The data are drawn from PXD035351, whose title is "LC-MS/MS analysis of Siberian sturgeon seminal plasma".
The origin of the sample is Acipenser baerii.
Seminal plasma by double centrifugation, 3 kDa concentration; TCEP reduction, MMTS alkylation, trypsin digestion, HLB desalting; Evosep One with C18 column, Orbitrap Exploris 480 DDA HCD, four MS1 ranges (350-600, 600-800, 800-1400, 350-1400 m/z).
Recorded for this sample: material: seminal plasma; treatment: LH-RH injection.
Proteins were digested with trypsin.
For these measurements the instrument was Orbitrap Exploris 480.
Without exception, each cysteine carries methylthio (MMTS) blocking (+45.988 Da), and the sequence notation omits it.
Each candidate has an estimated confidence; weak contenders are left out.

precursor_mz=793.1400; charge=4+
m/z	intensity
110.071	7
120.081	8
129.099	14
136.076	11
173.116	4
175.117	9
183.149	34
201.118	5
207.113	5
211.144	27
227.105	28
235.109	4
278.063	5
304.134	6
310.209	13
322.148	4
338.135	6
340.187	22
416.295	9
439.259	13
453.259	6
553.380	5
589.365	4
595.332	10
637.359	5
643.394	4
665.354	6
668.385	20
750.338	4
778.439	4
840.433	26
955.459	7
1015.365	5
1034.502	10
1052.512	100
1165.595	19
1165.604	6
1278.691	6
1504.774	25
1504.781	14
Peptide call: YASICQMN[Deamidated]GIVPIVEPEILPDGDHDLKR
Certainty: 80%
Next best: YASICQ[Deamidated]MNGIVPIVEPEILPDGDHDLKR 5%
Neutral mass: 3168.531 Da
Marked peaks (best match):
110.071	7	immonium H
120.081	8	unknown
129.099	14	unknown
136.076	11	immonium Y
173.116	4	unknown
175.117	9	y1
183.149	34	internal PI-CO
201.118	5	unknown
207.113	5	a2
211.144	27	internal PI
227.105	28	internal EP
235.109	4	b2
278.063	5	internal CQ
304.134	6	b3-H2O
310.209	13	unknown
322.148	4	unknown
338.135	6	unknown
340.187	22	internal PEI
416.295	9	y3
439.259	13	unknown
453.259	6	unknown
553.380	5	unknown
589.365	4	unknown
595.332	10	unknown
637.359	5	unknown
643.394	4	unknown
665.354	6	internal PIVEPE
668.385	20	y5
750.338	4	unknown
778.439	4	unknown
840.433	26	y7
955.459	7	y8
1015.365	5	b9
1034.502	10	y9-H2O
1052.512	100	y9
1165.595	19	y10
1165.604	6	unknown
1278.691	6	y11
1504.774	25	y13
1504.781	14	unknown